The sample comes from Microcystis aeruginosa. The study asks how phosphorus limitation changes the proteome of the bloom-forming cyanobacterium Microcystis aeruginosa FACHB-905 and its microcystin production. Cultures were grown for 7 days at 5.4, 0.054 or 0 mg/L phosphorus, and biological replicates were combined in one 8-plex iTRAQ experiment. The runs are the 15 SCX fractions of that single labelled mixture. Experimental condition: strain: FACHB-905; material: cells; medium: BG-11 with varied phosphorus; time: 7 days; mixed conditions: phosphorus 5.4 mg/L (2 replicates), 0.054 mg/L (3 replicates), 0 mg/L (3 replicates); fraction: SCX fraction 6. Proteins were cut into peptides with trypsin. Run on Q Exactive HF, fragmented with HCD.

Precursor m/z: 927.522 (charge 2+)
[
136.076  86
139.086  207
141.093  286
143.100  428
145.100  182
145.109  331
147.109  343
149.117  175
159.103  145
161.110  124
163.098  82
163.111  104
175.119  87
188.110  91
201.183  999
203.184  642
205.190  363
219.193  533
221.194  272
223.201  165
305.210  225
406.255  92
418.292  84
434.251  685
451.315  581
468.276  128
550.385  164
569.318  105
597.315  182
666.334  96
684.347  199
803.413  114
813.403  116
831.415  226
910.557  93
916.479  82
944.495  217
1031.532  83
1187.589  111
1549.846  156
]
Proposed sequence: [iTRAQ8plex]-EYSFLSSSVVK[iTRAQ8plex] 0.99
Calculated mass: 1853.0396 Da | Intensity explained: 35% | Backbone bonds with an ion: 8 of 10 | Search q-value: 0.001 | Measured neutral mass: 1853.029 Da | Residues the ladder does not order: S7-V9
Peak identities: [(434.25, "b1"), (451.32, "y1"), (831.42, "b4"), (305.21, "intact tag"), (944.50, "b5"), (684.35, "b3"), (597.32, "b2"), (550.39, "y2"), (813.40, "b4-H2O"), (1187.59, "b8-H2O"), (569.32, "a2"), (666.33, "b3-H2O"), (910.56, "y6"), (406.26, "a1"), (136.08, "Imm-Y"), (1031.53, "b6")]